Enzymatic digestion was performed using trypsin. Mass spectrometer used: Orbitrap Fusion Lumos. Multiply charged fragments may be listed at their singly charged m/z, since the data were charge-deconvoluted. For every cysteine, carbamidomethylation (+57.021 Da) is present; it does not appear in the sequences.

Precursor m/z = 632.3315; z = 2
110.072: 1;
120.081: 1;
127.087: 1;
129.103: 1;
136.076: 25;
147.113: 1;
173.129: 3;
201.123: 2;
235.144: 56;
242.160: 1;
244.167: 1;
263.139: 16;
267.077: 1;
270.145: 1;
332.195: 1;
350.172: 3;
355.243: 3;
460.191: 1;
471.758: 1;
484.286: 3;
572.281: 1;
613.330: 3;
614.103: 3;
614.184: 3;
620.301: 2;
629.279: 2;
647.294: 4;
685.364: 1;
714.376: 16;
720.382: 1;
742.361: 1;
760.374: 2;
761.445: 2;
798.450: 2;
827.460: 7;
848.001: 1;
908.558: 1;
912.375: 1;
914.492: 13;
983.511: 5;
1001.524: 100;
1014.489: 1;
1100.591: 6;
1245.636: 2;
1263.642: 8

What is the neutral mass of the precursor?
1262.648 Da = 2 × (m/z − 1.00728).

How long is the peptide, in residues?
11 residues in total.

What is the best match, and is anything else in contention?
YVSSLTEEISK[Label:13C(6)15N(2)] (firm, 99%)

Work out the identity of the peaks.
1001.524: y9
235.144: a2
136.076: immonium Y
263.139: b2
714.376: y6
914.492: y8
827.460: y7
1100.591: y10
983.511: y9-H2O
613.330: y5
484.286: y4
350.172: b3
355.243: y3
173.129: SL-CO internal
201.123: SL internal
242.160: y2

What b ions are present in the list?
b2 and b3.

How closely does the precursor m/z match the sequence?
Theory gives m/z 632.3315; the error is then -0.1 ppm.

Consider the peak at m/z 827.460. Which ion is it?
m/z 827.460 is y7: the last 7 residues (LTEEISK), charge 1+.